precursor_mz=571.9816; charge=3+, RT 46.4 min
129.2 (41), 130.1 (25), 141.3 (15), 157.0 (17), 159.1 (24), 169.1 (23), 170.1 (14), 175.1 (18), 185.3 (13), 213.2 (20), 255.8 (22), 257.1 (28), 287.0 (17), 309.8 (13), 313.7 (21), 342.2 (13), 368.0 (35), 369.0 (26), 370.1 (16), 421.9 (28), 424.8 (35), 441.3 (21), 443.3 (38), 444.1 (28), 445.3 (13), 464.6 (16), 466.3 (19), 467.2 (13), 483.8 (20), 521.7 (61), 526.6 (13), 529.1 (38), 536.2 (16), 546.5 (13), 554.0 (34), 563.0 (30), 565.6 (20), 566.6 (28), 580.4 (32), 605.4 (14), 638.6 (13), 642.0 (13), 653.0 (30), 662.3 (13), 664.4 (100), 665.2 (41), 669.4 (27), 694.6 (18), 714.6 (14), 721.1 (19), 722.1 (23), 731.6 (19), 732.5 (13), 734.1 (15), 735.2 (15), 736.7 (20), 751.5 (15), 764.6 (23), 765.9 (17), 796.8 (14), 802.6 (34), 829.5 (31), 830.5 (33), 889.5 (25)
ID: WSLPAAQASAGQSALKK [very high]
Theoretical neutral mass: 1712.9210 Da
Mass error: +1.2 ppm
Source protein: Ergothioneine biosynthesis protein EgtB (egtB, A0AAX3WA06)
Residues: 192-208
Species: Methylorubrum extorquens
Precursor neutral mass: 1712.923 Da
Stretches of unproven order: P4-A5, A6-A8, G11-Q12, S13-K17
Ion assignments: 159.1 is Imm-W; 441.3 is y4-H2O; 443.3 is y14+++; 466.3 is b4-H2O; 546.5 is y5; 580.4 is y12++; 664.4 is y14++; 721.1 is y15++; 731.6 is y7; 764.6 is y16++; 802.6 is y8; 889.5 is y9

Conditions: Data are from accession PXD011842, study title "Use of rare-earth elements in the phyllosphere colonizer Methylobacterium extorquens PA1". Sample organism: Methylorubrum extorquens PA1. Sample details: strain: PA1; material: bacterial cells; setting: in planta (Arabidopsis thaliana phyllosphere). The proteins had been digested by trypsin. Instrument: Orbitrap Fusion (fragmentation by HCD). Fragments were measured at unit resolution, so match them within 0.5 m/z.